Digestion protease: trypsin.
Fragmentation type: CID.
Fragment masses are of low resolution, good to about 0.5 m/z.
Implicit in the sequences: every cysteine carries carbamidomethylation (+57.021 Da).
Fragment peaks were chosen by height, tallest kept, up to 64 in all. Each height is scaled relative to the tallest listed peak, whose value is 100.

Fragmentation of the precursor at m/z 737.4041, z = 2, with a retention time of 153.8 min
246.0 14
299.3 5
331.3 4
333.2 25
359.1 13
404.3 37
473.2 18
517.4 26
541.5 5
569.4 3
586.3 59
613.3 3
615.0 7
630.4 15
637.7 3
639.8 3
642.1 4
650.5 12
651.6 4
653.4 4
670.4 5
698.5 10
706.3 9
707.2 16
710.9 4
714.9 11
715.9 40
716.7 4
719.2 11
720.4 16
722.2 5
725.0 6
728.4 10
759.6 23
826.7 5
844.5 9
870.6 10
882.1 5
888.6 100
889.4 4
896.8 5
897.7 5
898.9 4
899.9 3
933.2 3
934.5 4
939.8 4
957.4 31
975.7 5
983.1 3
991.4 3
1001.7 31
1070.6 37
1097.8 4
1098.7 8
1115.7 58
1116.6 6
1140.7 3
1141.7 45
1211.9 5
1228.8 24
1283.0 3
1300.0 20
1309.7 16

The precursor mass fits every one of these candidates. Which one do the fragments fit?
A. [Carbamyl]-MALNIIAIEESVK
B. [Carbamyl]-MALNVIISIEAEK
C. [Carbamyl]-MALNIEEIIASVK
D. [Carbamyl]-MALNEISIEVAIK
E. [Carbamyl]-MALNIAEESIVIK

C ([Carbamyl]-MALNIEEIIASVK).

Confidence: strong
Assigned peaks:
246.0: b2
331.3: a3
333.2: y3
359.1: b3
404.3: y4
473.2: b4
517.4: y5
569.4: b5-NH3
586.3: b5
613.3: y6-NH3
615.0: y11^2+
630.4: y6
650.5: y12^2+
698.5: b6-NH3
728.4: precursor-H2O^2+
759.6: y7
844.5: b7
870.6: y8-H2O
888.6: y8
889.4: y8 13C
957.4: b8
1001.7: y9
1070.6: b9
1097.8: y10-H2O
1098.7: y10-NH3
1115.7: y10
1116.6: y10 13C
1141.7: b10
1228.8: y11 or b11
1300.0: y12
1309.7: b12-H2O